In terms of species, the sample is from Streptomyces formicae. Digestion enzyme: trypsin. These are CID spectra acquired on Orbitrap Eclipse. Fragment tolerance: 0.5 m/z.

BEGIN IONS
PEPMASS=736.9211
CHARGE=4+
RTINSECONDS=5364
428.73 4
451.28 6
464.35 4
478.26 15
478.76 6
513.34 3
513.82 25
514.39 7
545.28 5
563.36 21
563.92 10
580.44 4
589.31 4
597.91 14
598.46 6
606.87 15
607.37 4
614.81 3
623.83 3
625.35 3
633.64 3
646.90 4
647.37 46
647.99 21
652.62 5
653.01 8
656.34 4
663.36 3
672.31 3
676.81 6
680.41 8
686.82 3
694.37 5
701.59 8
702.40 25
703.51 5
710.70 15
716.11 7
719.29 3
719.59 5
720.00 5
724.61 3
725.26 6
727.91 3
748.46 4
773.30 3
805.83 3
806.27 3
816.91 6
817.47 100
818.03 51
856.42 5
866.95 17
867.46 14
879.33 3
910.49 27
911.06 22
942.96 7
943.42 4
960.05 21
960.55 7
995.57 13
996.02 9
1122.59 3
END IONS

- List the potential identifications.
  [+304.2071]-GLNLPGVAVSVPALSDK[+304.2071]DEADLR, probability 0.99

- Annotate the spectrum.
  - 478.26: b7^2
- 513.82: b8^2
- 563.36: b9^2
- 589.31: b3
- 606.87: b10^2
- 647.37: b11-H2O^2
- 702.40: b4
- 703.51: b4 isotope
- 817.47: y12^2
- 866.95: y13^2
- 910.49: y14^2
- 960.05: y15^2
- 995.57: y16^2

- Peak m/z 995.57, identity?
  m/z 995.57 represents y16^2, namely the last 16 residues (AVSVPALSDKDEADLR), charge 2+.

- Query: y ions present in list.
  y12, y13, y14, y15 and y16.